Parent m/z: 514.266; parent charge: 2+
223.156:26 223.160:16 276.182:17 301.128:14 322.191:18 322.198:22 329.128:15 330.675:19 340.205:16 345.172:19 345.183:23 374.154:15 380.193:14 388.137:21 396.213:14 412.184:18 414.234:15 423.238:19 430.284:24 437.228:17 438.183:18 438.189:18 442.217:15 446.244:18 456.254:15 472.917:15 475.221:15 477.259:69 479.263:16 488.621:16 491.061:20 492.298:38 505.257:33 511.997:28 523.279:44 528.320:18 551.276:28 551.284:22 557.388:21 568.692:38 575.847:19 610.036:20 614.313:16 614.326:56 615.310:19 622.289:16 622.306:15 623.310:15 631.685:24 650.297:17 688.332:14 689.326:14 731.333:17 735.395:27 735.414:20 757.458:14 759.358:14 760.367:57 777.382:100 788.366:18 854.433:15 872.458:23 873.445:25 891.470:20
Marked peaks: 223.16 [a2], 322.19 [y3-H2O], 380.19 [b6²⁺], 438.19 [int(YHH)], 477.26 [y4], 505.26 [parent-H2O²⁺], 523.28 [a4], 551.28 [b4], 614.31 [y5], 688.33 [b5], 777.38 [y6], 854.43 [b7-H2O], 872.46 [b7]
Peptide: HIYHHALH
Match confidence: high, 99%
PTMs: none
Molecular formula: C48H66N16O10
Monoisotopic mass: 1026.5148 Da
Explained intensity: 29%
Cleavages seen: 6 of 7
Protein: Eukaryotic translation initiation factor 3 subunit C (Eif3c, Q8R1B4)
Location: 570-577
Taxon: Mus musculus
Order not fixed by the main ion series: H1-I2

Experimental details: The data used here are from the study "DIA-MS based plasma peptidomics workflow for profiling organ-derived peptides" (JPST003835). Sample origin: Mus musculus. Conditions of this sample: material: liver; extract: endogenous peptide extract. Enzyme: none (no digestion step). Data acquired on timsTOF HT.